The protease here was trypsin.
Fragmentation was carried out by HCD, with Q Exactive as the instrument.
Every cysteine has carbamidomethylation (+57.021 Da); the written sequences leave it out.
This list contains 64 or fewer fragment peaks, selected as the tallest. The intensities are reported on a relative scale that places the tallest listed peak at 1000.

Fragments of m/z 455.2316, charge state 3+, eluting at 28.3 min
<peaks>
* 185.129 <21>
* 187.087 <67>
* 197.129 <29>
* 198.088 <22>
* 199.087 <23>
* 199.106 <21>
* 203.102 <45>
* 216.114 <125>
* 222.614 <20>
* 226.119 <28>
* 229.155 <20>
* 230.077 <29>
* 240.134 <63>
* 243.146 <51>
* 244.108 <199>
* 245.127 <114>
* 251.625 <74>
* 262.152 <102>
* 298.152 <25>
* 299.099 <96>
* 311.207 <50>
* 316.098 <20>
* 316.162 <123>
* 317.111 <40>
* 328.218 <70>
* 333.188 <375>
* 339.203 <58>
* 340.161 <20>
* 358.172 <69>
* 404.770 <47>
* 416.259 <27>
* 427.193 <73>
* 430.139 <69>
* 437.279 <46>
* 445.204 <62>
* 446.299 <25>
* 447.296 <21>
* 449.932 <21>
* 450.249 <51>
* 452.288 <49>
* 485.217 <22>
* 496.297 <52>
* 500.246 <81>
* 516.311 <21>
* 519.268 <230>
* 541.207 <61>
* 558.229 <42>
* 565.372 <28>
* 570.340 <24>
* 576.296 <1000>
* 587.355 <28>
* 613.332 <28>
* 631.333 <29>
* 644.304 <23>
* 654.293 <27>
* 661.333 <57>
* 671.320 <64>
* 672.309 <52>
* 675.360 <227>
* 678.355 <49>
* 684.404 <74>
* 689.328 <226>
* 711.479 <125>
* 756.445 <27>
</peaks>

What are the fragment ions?
262.152 = y_2, 333.188 = y_3, 519.268 = y_4, 576.296 = y_5, 675.360 = y_6, 243.146 = b_2, 358.172 = b_3, 445.204 = b_4, 689.328 = b_6, 245.127 = y_2-NH3, 316.162 = y_3-NH3, 251.625 = y_4-NH3 2+, 226.119 = b_2-NH3, 340.161 = b_3-H2O, 427.193 = b_4-H2O, 671.320 = b_6-H2O, 672.309 = b_6-NH3, 661.333 = a_6, 216.114 = int GW-CO, 230.077 = int ND, 244.108 = int GW, 299.099 = int NDS-H2O, 317.111 = int NDS

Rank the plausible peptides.
KNDSMLVGWASR 99%

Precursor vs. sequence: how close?
The mass error is +1.1 ppm, as the calculated m/z is 455.2311.